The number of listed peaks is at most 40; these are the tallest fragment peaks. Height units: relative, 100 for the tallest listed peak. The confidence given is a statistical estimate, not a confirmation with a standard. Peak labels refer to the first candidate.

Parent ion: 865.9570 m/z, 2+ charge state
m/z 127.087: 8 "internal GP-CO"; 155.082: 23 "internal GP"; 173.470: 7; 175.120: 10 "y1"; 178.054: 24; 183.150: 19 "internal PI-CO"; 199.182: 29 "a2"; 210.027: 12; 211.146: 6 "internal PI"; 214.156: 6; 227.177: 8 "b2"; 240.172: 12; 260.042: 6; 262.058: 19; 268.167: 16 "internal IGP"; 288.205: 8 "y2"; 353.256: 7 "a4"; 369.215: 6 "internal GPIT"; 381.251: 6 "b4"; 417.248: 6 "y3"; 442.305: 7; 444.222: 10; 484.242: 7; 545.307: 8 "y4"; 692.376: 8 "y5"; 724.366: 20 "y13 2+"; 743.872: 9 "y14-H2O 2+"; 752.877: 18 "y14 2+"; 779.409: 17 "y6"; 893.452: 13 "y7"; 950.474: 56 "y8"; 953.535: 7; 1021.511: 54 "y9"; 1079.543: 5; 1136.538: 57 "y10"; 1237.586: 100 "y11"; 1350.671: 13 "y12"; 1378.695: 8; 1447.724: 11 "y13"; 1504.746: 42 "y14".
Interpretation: IIGPITDAGNSFQELR (very high, 99%)
Mods: none; Molecular formula: C76H123N21O25; Matched intensity: 82%; Source protein: 2,3-bisphosphoglycerate-independent phosphoglycerate mutase (ppd, Q1Q4Z5); Position in protein: 317-332; Observed mass: 1729.899 Da

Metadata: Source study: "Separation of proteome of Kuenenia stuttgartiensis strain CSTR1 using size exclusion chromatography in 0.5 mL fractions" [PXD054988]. The sample material stems from Candidatus Kuenenia stuttgartensis. The proteins had been digested by trypsin. Instrument: Orbitrap Fusion, HCD.